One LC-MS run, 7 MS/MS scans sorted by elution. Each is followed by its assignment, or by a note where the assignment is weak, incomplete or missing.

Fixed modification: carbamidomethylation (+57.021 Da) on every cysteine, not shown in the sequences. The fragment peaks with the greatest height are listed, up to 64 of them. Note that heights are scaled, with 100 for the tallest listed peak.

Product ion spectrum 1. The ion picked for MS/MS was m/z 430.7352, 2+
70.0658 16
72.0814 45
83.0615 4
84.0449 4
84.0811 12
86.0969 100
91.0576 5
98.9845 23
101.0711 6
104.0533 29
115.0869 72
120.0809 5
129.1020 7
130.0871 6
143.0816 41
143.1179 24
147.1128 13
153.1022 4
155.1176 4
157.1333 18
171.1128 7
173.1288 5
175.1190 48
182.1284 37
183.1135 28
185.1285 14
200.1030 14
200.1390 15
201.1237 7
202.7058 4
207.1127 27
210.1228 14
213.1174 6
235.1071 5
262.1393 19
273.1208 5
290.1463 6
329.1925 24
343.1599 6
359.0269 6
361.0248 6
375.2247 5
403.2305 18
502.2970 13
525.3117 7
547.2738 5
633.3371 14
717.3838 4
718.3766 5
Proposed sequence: QVMVIDR
Reliability: probable, 90%
Bond coverage: 5 of 6; Observed mass: 859.456 Da
Fragment matches:
72.08 immonium V
84.04 immonium Q-NH3
86.10 immonium L/I
101.07 a1
104.05 immonium M
175.12 y1
200.14 a2
210.12 b2-H2O
273.12 y2-NH3
290.15 y2
403.23 y3
502.30 y4
633.34 y5

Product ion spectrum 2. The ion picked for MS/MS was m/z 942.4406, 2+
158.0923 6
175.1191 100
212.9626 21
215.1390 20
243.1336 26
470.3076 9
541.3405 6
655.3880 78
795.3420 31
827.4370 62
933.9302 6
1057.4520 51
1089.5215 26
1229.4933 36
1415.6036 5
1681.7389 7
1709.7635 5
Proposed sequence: ELLSSQDFDGDNAPVVR and a sodium ion in place of a proton (+21.982 Da), position not fixed by the fragments
Reliability: possible, 40%
Also possible: something unlisted - possible, 60%
Observed mass: 1882.867 Da
Fragment matches:
158.09 y1-NH3
175.12 y1
215.14 a2
243.13 b2
470.31 y4
541.34 y5
655.39 y6
795.34 b7
827.44 y8
933.93 p-NH3 2+
1057.45 b9
1089.52 y10
1229.49 b11
1709.76 b16

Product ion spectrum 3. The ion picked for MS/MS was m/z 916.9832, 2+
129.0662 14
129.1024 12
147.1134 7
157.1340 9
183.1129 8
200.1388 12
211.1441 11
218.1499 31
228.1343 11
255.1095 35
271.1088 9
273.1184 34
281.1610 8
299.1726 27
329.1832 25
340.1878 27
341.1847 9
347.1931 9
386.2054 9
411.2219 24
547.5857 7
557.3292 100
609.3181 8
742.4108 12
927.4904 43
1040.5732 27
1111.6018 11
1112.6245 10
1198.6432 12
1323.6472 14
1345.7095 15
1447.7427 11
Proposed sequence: GSQITFSALGQNAPLEAK isolated at M+1
Reliability: confident, 99%
Bond coverage: 12 of 17; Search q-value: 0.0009; Observed mass: 1831.952 Da (M+1 peak)
Fragment matches:
129.10 y1-H2O
147.11 y1
200.14 y2-H2O
211.14 internal PL
218.15 y2
255.11 b3-H2O
273.12 b3
299.17 internal LGQ
329.18 y3-H2O
340.19 internal PLE
347.19 y3
386.21 b4
411.22 internal APLE
557.33 y5
742.41 y7
927.49 y9
1040.57 y10
1111.60 y11
1198.64 y12
1345.71 y13

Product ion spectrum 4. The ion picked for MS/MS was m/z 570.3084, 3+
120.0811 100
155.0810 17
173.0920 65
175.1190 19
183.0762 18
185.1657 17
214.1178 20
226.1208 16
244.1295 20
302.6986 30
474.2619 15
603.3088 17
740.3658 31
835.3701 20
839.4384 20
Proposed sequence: EAAVTAAAAIVHEVAER isolated at M+1
Reliability: probable, 90%
Bond coverage: 5 of 16; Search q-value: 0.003; Observed mass: 1707.903 Da (M+1 peak)
Fragment matches:
173.09 a2
175.12 y1
183.08 b2-H2O
214.12 internal AAA
244.13 a3
474.26 y4
603.31 y5
740.37 y6
839.44 y7

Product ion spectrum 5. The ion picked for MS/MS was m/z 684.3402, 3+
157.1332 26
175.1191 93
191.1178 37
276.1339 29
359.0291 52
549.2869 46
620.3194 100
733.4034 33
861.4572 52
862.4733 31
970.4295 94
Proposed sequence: AYHNDQLGAFAGALATLCR isolated at M+2
Reliability: probable, 90%
Bond coverage: 6 of 18; Observed mass: 2049.999 Da (M+2 peak)
Fragment matches:
175.12 y1
276.13 internal GAF
549.29 y4
620.32 y5
733.40 y6
861.46 y8
970.43 b9

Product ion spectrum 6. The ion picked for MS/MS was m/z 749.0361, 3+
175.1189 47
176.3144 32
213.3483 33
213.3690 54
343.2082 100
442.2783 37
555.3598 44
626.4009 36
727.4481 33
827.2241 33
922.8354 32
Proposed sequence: EIPWDGGTAASAETMTALVPAR isolated at M+1
Reliability: probable, 90%
Bond coverage: 6 of 21; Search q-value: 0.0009; Observed mass: 2244.086 Da (M+1 peak)
Fragment matches:
175.12 y1
343.21 y3
442.28 y4
555.36 y5
626.40 y6
727.45 y7

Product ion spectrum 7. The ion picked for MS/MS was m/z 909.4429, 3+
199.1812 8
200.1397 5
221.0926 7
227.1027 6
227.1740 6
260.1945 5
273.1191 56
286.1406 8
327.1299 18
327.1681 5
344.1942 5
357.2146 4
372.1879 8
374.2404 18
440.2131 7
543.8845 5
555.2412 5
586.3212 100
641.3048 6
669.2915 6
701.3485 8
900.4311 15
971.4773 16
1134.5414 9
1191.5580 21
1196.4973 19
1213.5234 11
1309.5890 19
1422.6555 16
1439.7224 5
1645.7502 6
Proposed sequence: SGQVDAVTTDEAILIGYAAQDPDNLK with a sodium ion in place of a proton (+21.982 Da) (unlocalised)
Reliability: probable, 90%
Observed mass: 2725.307 Da
Fragment matches:
199.18 internal IL-CO
221.09 internal GY
227.17 internal IL
260.19 y2
273.12 b3
327.13 internal PDN
344.19 a4
357.21 y3-NH3
372.19 b4
374.24 y3
440.21 internal PDNL
586.32 y5
701.35 y6
900.43 y8
971.48 y9
1134.54 y10
1191.56 y11
1196.50 b12
1309.59 b13
1422.66 b14

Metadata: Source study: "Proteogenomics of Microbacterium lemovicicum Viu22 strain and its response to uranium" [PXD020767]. The sample was taken from Microbacterium sp. LEw-1055. Recorded for this sample: strain: Viu22. Protease for the digest: trypsin. Instrument for these spectra: Q Exactive HF.